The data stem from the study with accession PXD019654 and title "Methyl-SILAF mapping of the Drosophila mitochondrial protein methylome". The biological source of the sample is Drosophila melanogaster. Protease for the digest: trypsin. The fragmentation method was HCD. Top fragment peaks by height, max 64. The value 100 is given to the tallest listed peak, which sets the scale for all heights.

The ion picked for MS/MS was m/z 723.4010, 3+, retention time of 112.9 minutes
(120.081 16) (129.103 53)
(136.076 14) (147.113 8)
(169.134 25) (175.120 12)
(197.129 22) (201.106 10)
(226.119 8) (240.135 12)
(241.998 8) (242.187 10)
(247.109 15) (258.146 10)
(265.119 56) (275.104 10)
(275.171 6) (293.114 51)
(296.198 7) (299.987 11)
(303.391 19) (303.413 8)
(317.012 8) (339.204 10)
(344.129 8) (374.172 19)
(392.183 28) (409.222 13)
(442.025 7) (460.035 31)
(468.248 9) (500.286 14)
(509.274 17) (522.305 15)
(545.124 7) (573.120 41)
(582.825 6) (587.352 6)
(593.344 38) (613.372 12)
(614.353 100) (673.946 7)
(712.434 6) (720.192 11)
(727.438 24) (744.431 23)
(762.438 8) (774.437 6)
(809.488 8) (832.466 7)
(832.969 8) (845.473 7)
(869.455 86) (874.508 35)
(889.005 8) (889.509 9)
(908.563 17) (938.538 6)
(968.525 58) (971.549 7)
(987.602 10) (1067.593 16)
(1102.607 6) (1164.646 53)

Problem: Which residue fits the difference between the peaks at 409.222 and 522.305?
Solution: Taking the difference yields 113.083, in agreement with leucine or isoleucine (L/I), residue mass 113.084.

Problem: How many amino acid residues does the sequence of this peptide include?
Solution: 18 amino acid residues.

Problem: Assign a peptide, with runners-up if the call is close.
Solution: EYVLKENKPVVFEALAYR, secure

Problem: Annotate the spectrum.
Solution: 120.081 (imm F) | 136.076 (imm Y) | 169.134 (PV-CO internal) | 175.120 (y1) | 197.129 (PV internal) | 240.135 (KE-H2O internal) | 242.187 (LK internal) | 258.146 (KE internal) | 265.119 (a2) | 275.104 (b2-H2O) | 293.114 (b2) | 296.198 (PVV internal) | 374.172 (b3-H2O) | 392.183 (b3) | 409.222 (y3) | 500.286 (KENK internal) | 522.305 (y4) | 582.825 (y10++) | 593.344 (y5) | 832.466 (y14++) | 832.969 (y14++ M+1) | 869.455 (y7) | 889.005 (y15++) | 889.509 (y15++ M+1) | 938.538 (y16++) | 968.525 (y8) | 1067.593 (y9) | 1164.646 (y10)

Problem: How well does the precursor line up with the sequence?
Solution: Calculated m/z: 723.3965; error: +6.2 ppm.